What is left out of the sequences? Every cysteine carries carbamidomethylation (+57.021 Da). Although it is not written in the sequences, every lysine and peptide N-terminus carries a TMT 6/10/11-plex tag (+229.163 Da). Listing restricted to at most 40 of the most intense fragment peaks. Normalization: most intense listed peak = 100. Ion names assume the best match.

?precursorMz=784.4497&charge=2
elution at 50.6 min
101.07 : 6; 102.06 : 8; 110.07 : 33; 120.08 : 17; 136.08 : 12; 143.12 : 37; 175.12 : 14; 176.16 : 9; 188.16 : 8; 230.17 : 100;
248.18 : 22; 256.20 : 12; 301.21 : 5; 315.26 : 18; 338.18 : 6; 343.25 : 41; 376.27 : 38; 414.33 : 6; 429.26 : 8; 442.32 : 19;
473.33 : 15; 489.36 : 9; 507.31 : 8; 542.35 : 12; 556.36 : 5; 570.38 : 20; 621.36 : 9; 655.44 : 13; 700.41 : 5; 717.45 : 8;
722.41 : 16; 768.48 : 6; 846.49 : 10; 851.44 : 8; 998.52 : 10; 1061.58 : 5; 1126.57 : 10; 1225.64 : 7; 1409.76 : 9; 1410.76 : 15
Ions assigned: 230.17 (whole tag), 343.25 (b1+), 376.27 (y1+), 570.38 (b3+), 442.32 (b2+), 315.26 (a1+), 120.08 (immonium F), 722.41 (y4+), 998.52 (y6+), 846.49 (b5+), 1126.57 (y7+), 621.36 (y3+), 507.31 (y2+), 851.44 (y5+), 102.06 (immonium E), 717.45 (b4+), 1225.64 (y8+), 101.07 (immonium Q), 414.33 (a2+), 1061.58 (b7+)
Possible sequences:
1) LVQFETNMK, 0.99
Theoretical neutral mass: 1566.8845 Da
Mass error: +0.2 ppm
Intensity explained: 59%
Organism: Homo sapiens
Measured neutral mass: 1566.885 Da

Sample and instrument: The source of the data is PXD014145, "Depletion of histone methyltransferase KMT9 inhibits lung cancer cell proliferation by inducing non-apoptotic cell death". The sample was sourced from Homo sapiens. Experimental condition: strain: A549; material: cells; time: 3 days after transfection; medium: DMEM with 10% fetal calf serum; mixed conditions: siControl and siKMT9alpha knock-down, 4 replicates each. Digestion of the proteins employed trypsin. The fragmentation method was HCD, and the measurements were made on Q Exactive.